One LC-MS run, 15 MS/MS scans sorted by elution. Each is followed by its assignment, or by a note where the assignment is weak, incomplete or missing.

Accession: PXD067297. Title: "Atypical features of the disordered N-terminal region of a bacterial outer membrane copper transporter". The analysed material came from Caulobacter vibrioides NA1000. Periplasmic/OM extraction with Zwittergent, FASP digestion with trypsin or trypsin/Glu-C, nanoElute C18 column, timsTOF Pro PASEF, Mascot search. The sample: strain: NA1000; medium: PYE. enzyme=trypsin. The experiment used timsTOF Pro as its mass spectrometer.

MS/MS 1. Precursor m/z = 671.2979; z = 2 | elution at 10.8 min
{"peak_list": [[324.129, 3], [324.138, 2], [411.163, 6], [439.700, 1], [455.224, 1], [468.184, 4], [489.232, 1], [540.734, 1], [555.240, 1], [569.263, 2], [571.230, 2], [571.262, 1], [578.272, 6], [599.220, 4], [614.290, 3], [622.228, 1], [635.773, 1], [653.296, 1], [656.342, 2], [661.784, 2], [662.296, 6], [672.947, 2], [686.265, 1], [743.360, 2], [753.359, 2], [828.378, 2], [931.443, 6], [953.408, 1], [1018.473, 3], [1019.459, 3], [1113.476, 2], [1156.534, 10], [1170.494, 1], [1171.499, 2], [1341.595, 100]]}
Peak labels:
656.342  y7
931.443  y10
1018.473  y11
578.272  y12²⁺
324.129  b3
411.163  b4
468.184  b5
599.220  b6
686.265  b7
569.263  y12-H2O²⁺
571.230  a6
662.296  precursor-H2O²⁺
1341.595  precursor
Peptide candidates:
  DAHSGMSGPNAAAR (highly likely, 90%)
Molecular formula: C52H84N20O20S | Calculated monoisotopic mass: 1340.5891 Da

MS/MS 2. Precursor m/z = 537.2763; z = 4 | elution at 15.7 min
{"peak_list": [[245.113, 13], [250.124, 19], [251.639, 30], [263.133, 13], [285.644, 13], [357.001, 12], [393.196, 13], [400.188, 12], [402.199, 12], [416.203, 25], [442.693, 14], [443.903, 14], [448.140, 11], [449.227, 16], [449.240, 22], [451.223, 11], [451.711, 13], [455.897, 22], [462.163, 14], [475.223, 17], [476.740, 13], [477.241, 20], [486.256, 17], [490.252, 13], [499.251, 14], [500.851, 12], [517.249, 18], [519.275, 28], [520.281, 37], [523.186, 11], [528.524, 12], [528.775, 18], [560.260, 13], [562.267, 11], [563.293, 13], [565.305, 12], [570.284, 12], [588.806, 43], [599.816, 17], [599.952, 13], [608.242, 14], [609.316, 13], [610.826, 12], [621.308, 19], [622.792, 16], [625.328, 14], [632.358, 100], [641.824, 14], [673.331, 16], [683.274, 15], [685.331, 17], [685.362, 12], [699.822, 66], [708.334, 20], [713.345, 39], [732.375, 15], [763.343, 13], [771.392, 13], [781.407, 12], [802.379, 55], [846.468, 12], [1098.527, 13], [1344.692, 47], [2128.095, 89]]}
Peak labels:
519.275  y4
632.358  y5
588.806  y10²⁺
1344.692  y12
476.740  y17⁴⁺
517.249  b4
802.379  b7
708.334  b13²⁺
245.113  y2-NH3
771.392  y14-NH3²⁺
250.124  b4-H2O²⁺
285.644  b5-H2O²⁺
402.199  internal-AKSD
486.256  internal-LEKD
499.251  internal-PAKSD
Peptide candidates:
  EIHHAVDPAKSDDVLEKDK (highly likely, 90%)
Molecular formula: C92H148N26O33 | Calculated monoisotopic mass: 2145.0702 Da

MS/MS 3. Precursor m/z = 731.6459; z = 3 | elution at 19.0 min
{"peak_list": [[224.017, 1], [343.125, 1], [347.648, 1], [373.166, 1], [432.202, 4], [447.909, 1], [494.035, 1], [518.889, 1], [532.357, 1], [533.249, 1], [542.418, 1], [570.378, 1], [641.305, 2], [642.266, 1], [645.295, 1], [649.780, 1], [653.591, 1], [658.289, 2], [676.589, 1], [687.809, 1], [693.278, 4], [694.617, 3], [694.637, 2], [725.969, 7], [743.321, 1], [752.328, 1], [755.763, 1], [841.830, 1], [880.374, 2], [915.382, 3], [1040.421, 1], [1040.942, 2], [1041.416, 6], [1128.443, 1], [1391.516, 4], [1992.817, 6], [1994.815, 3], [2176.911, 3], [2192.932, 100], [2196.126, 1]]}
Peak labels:
432.202  y3
533.249  y4
693.278  y5
1391.516  y11
841.830  y13²⁺
915.382  y14²⁺
1992.817  y15
1040.421  y16²⁺
658.289  b10²⁺
649.780  b10-NH3²⁺
725.969  precursor-NH3³⁺
2192.932  precursor
Peptide candidates:
  LSYFYKHESC(cam)GQC(cam)TPC(cam)R (almost certain, 99%)
Molecular formula: C93H137N27O29S3 | Calculated monoisotopic mass: 2191.9238 Da

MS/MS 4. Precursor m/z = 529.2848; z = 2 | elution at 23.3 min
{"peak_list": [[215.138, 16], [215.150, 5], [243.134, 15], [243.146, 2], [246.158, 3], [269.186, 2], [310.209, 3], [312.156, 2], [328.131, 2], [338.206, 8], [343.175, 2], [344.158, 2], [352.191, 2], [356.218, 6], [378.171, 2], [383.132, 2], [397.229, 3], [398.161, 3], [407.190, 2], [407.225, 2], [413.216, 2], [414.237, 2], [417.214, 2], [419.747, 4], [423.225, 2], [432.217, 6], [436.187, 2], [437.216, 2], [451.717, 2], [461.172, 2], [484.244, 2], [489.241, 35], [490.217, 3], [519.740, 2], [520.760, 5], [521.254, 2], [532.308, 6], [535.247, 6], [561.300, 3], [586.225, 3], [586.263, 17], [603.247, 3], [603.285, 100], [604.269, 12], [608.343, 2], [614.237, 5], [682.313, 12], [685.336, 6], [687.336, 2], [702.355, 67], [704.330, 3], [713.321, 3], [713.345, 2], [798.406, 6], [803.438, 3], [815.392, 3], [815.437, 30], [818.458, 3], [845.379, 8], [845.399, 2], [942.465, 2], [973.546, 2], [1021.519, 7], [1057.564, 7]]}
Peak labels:
432.217  y4
489.241  y5
603.285  y6
702.355  y7
815.437  y8
243.134  b2
356.218  b3
343.175  y3-H2O
344.158  y3-NH3
586.263  y6-NH3
798.406  y8-NH3
338.206  b3-H2O
608.343  b6-H2O
215.138  a2
1057.564  precursor
Peptide candidates:
  ELLVNGAADR (almost certain, 99%)
Molecular formula: C44H76N14O16 | Calculated monoisotopic mass: 1056.5564 Da

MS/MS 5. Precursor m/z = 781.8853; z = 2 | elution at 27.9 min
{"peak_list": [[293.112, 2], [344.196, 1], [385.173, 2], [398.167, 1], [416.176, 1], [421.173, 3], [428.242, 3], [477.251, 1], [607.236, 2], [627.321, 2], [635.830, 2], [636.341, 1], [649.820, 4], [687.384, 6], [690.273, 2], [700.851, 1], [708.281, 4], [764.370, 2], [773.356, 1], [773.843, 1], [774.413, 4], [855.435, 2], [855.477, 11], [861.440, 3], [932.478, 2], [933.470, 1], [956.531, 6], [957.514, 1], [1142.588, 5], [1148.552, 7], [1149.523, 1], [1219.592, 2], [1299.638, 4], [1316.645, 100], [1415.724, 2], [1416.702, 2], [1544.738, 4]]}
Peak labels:
477.251  y4
687.384  y6
855.477  y8
428.242  y8²⁺
956.531  y9
1142.588  y11
635.830  y12²⁺
293.112  b2
421.173  b3
607.236  b5
708.281  b6
627.321  y12-NH3²⁺
690.273  b6-H2O
773.356  precursor-NH3²⁺
385.173  internal-GETP
416.176  internal-QGET
Peptide candidates:
  YEQGETPAPLC(cam)VAK (highly likely, 90%)
Molecular formula: C68H107N17O23S | Calculated monoisotopic mass: 1561.7446 Da
Another precursor seems to contribute: FVPATDASSNEGLVR (2+, m/z 781.89): b3 344.196, y7 774.413, y8 861.440, y9 932.478, y11 1148.552, y12 1219.592, y13 1316.645

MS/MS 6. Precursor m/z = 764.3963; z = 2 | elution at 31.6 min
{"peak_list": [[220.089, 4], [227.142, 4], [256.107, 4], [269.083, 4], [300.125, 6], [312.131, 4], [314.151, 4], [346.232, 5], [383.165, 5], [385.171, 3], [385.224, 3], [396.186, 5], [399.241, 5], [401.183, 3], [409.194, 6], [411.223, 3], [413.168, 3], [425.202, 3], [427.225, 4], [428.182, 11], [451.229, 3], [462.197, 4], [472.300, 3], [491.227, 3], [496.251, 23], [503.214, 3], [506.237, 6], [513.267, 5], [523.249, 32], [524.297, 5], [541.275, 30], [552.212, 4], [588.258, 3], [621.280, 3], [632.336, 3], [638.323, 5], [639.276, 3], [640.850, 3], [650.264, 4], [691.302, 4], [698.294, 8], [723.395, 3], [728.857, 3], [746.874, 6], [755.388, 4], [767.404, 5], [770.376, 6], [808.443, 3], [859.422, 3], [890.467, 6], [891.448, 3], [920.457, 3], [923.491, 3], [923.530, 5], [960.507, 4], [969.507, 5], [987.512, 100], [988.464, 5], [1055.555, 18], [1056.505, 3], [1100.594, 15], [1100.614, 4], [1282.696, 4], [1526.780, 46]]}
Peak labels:
890.467  y8
987.512  y9
1100.594  y10
300.125  b4
428.182  b6
541.275  b7
638.323  b8
969.507  y9-H2O
523.249  b7-H2O
755.388  precursor-H2O²⁺
Peptide candidates:
  GANGGALPPDM(ox)SLLAK (highly likely, 90%)
Molecular formula: C65H110N18O22S | Calculated monoisotopic mass: 1526.7763 Da

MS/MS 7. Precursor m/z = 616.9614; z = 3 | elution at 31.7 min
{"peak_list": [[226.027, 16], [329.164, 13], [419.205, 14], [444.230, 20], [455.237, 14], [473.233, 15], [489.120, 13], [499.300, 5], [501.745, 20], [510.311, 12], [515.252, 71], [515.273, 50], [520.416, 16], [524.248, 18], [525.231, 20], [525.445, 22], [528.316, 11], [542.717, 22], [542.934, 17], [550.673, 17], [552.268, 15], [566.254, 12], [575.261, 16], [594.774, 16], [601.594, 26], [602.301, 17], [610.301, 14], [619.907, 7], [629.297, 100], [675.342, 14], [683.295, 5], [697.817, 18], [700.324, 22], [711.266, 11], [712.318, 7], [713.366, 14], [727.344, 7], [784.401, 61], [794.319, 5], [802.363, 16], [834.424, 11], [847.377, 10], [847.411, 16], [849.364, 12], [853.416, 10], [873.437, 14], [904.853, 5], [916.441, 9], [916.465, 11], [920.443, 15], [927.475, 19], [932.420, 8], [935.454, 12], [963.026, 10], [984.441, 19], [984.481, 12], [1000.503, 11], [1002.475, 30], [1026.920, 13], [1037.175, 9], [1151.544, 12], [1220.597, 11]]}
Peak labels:
515.252  y4
629.297  y5
700.324  y6
847.411  y7
713.366  b7
784.401  b8
1002.475  b10
501.745  b10²⁺
1220.597  b12
916.441  y8-H2O
984.481  b10-H2O
Peptide candidates:
  KAPVMEGAMSFANPQDR (highly likely, 90%)
Molecular formula: C78H125N23O25S2 | Calculated monoisotopic mass: 1847.8658 Da

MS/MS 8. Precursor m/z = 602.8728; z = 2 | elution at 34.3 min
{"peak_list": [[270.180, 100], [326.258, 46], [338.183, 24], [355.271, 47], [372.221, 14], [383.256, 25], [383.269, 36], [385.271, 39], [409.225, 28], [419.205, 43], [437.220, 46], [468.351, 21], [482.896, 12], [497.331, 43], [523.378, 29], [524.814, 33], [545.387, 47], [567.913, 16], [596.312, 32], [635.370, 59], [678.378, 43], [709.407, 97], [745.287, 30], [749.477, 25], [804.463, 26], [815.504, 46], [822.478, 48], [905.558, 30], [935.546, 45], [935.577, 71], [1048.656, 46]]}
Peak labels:
372.221  y4
596.312  y6
709.407  y7
822.478  y8
935.577  y9
1048.656  y10
270.180  b3
383.269  b4
804.463  y8-H2O
815.504  b8-H2O
355.271  a4
338.183  internal-ISH
Peptide candidates:
  GVILLISHAPGK (almost certain, 99%)
Molecular formula: C56H97N15O14 | Calculated monoisotopic mass: 1203.7339 Da

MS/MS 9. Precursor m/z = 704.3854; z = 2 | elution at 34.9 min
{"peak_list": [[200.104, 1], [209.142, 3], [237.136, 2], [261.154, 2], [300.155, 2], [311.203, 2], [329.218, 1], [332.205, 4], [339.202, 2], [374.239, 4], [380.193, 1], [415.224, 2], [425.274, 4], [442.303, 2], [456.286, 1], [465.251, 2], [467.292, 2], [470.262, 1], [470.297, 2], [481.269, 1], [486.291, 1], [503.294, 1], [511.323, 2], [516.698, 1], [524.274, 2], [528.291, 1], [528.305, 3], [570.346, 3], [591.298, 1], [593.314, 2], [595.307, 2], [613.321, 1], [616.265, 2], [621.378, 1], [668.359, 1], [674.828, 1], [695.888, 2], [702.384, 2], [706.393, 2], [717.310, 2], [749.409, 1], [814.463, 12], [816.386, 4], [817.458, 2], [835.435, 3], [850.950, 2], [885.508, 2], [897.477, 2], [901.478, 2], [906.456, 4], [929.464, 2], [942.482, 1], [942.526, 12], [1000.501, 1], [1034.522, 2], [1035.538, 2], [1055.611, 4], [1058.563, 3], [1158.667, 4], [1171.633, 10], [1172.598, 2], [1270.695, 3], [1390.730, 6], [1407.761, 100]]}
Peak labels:
261.154  y2
374.239  y3
702.384  y6
1058.563  y9
1171.633  y10
1270.695  y11
237.136  b2
465.251  b4
593.314  b5
706.393  b6
835.435  b7
906.456  b8
1034.522  b9
332.205  b3-H2O
209.142  a2
1407.761  precursor
Peptide candidates:
  HVLDQIEAQLNK (almost certain, 99%)
Molecular formula: C61H102N18O20 | Calculated monoisotopic mass: 1406.7518 Da

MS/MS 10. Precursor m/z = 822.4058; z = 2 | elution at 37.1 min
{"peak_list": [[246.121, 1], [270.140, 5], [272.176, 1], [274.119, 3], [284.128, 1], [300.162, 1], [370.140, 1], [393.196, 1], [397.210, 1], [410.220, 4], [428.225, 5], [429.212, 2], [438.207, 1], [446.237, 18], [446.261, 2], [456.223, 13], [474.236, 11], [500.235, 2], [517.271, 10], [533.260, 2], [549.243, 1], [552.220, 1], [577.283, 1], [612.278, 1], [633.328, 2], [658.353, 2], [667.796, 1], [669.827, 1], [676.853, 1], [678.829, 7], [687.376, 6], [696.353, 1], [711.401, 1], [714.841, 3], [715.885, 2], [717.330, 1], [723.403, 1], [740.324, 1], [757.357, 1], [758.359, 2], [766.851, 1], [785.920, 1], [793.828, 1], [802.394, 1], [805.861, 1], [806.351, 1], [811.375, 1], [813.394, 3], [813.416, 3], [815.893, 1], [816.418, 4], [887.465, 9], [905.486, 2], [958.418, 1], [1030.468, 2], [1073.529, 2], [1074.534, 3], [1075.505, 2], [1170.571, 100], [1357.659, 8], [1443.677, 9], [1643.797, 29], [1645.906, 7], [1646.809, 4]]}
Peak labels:
517.271  y4
687.376  y6
816.418  y7
887.465  y8
1073.529  y10
1170.571  y11
678.829  y12²⁺
1443.677  y13
474.236  b4
757.357  b7
500.235  y9-NH3²⁺
577.283  y11-NH3²⁺
669.827  y12-H2O²⁺
270.140  b3-H2O
456.223  b4-H2O
446.237  a4
813.394  precursor-H2O²⁺
1643.797  precursor
246.121  internal-SW-CO
274.119  internal-SW
1074.534  y10 13C
Peptide candidates:
  LSSWPGEAEAVNLDR (almost certain, 99%)
Molecular formula: C71H110N20O25 | Calculated monoisotopic mass: 1642.7951 Da

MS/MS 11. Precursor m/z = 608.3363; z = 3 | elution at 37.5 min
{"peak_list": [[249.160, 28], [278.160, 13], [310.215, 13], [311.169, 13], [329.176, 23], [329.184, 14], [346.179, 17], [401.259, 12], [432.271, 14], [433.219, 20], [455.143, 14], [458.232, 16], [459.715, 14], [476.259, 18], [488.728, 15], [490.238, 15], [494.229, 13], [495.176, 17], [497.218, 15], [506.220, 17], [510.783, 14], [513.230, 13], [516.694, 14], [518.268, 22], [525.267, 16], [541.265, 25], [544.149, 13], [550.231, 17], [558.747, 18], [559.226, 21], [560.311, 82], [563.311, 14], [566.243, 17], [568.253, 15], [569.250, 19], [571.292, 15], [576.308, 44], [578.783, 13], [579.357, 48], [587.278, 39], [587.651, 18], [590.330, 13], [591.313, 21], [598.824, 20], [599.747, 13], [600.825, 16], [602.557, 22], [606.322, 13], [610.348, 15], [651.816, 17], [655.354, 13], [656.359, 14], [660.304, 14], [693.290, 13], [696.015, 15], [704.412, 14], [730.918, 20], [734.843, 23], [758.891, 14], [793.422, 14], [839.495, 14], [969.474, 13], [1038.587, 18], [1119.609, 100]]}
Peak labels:
579.357  y5
476.259  y9²⁺
1119.609  y11
560.311  y11²⁺
704.412  b6
600.825  y12-H2O²⁺
346.179  b3-H2O
249.160  a2
Peptide candidates:
  IYSLQVPAGSLDHPVVK (about even, 60%)
  anything else (about even, 40%)

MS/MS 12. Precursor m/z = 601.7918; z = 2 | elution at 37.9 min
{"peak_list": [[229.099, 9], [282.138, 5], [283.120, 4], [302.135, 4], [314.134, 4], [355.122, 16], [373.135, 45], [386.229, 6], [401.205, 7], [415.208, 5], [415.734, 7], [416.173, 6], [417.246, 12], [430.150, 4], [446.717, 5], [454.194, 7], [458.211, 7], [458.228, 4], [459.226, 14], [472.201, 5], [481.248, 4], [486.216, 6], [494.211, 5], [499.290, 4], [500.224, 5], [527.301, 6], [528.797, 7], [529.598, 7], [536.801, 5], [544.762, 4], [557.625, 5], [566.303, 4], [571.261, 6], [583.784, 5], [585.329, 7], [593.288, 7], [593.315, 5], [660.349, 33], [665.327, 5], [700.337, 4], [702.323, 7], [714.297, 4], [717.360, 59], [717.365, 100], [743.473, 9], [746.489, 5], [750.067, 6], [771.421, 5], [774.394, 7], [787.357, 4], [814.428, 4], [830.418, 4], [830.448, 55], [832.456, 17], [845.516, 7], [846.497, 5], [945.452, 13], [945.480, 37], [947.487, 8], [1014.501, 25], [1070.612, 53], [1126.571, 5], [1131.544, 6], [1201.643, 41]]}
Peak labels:
417.246  y3
660.349  y5
717.365  y6
830.448  y7
415.734  y7²⁺
945.480  y8
1131.544  y10
373.135  b4
486.216  b5
700.337  y6-NH3
355.122  b4-H2O
458.228  a5
593.288  precursor-NH3²⁺
Peptide candidates:
  ADADIGGWLER (almost certain, 99%)
Molecular formula: C52H79N15O18 | Calculated monoisotopic mass: 1201.5728 Da

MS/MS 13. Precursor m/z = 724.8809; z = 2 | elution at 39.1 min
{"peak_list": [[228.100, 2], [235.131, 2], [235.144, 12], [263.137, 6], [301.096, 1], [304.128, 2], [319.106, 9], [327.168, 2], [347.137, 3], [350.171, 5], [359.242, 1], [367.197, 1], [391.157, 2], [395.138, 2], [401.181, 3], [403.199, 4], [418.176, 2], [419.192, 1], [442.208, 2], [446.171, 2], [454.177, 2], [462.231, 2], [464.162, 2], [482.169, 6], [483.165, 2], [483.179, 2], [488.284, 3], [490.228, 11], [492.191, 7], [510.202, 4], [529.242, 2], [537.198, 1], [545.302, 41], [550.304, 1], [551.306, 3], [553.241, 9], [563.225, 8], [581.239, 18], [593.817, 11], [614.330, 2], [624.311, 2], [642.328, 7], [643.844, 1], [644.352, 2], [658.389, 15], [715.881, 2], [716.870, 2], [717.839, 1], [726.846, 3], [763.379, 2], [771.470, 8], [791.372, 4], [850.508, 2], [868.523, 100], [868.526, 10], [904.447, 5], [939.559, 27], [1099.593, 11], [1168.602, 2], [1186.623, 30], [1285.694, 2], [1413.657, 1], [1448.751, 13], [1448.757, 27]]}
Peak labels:
359.242  y3
488.284  y4
545.302  y5
658.389  y6
771.470  y7
868.526  y8
939.559  y9
1099.593  y10
550.304  y10²⁺
1186.623  y11
593.817  y11²⁺
1285.694  y12
263.137  b2
350.171  b3
510.202  b4
581.239  b5
791.372  b7
850.508  y8-H2O
1168.602  y11-H2O
492.191  b4-H2O
563.225  b5-H2O
235.144  a2
553.241  a5
763.379  a7
715.881  precursor-H2O²⁺
1448.757  precursor
301.096  internal-SC(cam)A-H2O
319.106  internal-SC(cam)A
347.137  internal-VSC(cam)
418.176  internal-VSC(cam)A
Peptide candidates:
  YVSC(cam)APLIGEAIR (almost certain, 99%)
Molecular formula: C64H105N17O19S | Calculated monoisotopic mass: 1447.7493 Da

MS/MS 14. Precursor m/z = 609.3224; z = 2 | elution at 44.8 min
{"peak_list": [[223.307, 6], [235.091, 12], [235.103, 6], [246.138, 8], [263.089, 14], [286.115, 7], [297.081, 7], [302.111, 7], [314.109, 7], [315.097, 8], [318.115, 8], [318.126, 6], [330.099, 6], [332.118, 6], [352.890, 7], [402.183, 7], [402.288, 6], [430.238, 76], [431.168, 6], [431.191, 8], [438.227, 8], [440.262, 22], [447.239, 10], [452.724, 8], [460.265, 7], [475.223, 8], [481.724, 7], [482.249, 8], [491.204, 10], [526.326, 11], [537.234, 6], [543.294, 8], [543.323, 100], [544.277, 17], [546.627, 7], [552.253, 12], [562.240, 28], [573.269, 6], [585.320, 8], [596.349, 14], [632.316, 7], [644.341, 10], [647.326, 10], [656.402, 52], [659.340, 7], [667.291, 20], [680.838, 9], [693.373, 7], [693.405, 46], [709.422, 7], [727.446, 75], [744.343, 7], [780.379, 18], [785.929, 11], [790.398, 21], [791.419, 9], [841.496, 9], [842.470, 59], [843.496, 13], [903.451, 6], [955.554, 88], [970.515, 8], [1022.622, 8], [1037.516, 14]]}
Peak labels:
430.238  y4
543.323  y5
656.402  y6
727.446  y7
842.470  y8
955.554  y9
263.089  b2
491.204  b4
562.240  b5
709.422  y7-H2O
235.091  a2
431.191  internal-MIDA
Peptide candidates:
  MMIDAILSPAR (almost certain, 99%)
Molecular formula: C52H92N14O15S2 | Calculated monoisotopic mass: 1216.6308 Da

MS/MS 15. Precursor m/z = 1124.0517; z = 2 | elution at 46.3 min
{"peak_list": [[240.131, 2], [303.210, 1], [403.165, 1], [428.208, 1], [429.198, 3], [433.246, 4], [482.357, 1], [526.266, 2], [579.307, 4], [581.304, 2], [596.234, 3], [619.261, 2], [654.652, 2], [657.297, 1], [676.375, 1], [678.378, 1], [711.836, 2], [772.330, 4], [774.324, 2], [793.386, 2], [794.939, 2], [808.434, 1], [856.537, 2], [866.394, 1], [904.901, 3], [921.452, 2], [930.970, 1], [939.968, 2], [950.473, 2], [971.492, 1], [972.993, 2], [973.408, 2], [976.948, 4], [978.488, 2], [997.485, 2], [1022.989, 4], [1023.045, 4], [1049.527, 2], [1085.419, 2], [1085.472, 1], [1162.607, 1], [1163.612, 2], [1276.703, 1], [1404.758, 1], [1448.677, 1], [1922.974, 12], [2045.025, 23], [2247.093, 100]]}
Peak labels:
579.307  y5
678.378  y6
921.452  y8
1049.527  y9
1162.607  y10
1404.758  y12
2045.025  y19
657.297  b7
772.330  b8
1085.472  b11
2247.093  precursor
Peptide candidates:
  AMPAGTQDAELIQNEVFEVGK (highly likely, 90%)
Molecular formula: C97H155N25O34S | Calculated monoisotopic mass: 2246.0889 Da